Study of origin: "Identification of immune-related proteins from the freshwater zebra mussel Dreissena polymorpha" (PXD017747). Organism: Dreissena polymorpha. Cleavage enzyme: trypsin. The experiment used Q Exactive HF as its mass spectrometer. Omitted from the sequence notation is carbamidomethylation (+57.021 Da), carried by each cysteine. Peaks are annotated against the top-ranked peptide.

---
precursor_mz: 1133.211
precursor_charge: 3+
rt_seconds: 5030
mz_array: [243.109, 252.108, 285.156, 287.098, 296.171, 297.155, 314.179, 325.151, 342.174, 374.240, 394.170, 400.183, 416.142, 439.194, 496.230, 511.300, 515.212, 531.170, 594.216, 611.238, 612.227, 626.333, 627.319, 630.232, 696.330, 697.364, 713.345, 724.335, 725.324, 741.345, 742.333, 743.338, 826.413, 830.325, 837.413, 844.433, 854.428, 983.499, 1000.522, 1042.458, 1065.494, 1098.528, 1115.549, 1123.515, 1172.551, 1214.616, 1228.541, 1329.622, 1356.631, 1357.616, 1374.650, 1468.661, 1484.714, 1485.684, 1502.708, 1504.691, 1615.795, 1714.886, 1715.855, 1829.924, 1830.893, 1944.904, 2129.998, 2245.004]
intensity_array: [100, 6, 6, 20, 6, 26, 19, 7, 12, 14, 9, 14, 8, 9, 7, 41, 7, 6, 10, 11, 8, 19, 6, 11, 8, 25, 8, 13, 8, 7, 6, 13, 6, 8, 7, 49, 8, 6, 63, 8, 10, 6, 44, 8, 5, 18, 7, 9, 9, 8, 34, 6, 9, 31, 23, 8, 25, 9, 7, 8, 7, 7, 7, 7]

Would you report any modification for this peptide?
No, none.

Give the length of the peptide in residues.
The peptide has 32 residues.

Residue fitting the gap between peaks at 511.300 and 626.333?
Peak-to-peak difference 115.033; matches aspartate (D), residue mass 115.027.

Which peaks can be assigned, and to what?
374.240 y3+ +NLK
511.300 y4+ +H
626.333 y5+ +D
697.364 y6+ +A
844.433 y7+ +F
1000.522 y9+ +GV
1115.549 y10+ +D
1214.616 y11+ +V
1374.650 y12+ +C
1502.708 y13+ +Q
1615.795 y14+ +I
1944.904 y17+ +DDV
2129.998 y19+ +GQ
1065.494 y19++
2245.004 y20+ +D
1172.551 y21++ +V
243.109 b3+ +GNA
342.174 b4+ +V
741.345 b8+
854.428 b9+ +L
826.413 y7-H2O+
983.499 y9-NH3+
1098.528 y10-NH3+
1356.631 y12-H2O+
1357.616 y12-NH3+
1484.714 y13-H2O+
1485.684 y13-NH3+
743.338 y13-NH3++
325.151 b4-NH3+
439.194 b5-NH3+
611.238 b7-NH3+
724.335 b8-NH3+
837.413 b9-NH3+
252.108 HN internal
285.156 NAV internal
287.098 NGD internal
400.183 NGDI internal
416.142 DGQD internal

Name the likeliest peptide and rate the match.
GNAVNGDILAEVDGQDDVIQCVDGVFADHNLK (0.90)